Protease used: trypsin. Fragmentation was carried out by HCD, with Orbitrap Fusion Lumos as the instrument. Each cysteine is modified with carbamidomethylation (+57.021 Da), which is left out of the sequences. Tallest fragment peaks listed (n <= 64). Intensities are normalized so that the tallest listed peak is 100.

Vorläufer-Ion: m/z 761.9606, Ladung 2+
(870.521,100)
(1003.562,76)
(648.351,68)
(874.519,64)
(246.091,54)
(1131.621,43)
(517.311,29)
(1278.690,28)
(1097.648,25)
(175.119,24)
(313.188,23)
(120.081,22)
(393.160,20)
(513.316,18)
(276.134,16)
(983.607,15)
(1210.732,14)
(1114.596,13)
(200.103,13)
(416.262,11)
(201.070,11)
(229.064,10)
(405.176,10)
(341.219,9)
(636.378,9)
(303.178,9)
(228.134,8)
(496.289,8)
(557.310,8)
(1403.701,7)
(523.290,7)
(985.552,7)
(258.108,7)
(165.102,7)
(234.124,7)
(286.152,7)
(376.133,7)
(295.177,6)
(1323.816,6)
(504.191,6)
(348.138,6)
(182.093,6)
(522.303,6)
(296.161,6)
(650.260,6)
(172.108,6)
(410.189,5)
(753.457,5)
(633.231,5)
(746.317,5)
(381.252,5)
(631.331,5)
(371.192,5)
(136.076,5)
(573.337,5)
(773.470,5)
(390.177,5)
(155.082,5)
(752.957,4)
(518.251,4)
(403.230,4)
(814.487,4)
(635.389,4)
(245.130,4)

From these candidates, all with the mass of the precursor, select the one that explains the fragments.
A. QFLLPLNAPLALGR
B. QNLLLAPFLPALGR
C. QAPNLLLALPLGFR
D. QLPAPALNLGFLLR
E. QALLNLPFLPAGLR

Choice E, QALLNLPFLPAGLR.

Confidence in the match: confident, 99%
Ions assigned: 870.52 [y8], 1097.65 [y10], 175.12 [y1], 313.19 [b3], 120.08 [imm. F], 513.32 [y5], 983.61 [y9], 1210.73 [y11], 200.10 [b2], 416.26 [y4], 341.22 [internal-LLN], 636.38 [b6-NH3], 496.29 [y5-NH3], 523.29 [b5-NH3], 295.18 [b3-H2O], 1323.82 [y12], 182.09 [b2-H2O], 522.30 [b5-H2O], 296.16 [b3-NH3], 172.11 [a2], 753.46 [p-H2O++ isotope], 773.47 [y7], 752.96 [p-H2O++], 635.39 [b6-H2O]
Looks chimeric with: MNFQELIMTLQR [z=2] - 246.09 [b2], 303.18 [y2], 393.16 [b3], 517.31 [y4], 648.35 [y5], 650.26 [b5], 874.52 [y7], 1003.56 [y8], 1131.62 [y9], 1278.69 [y10]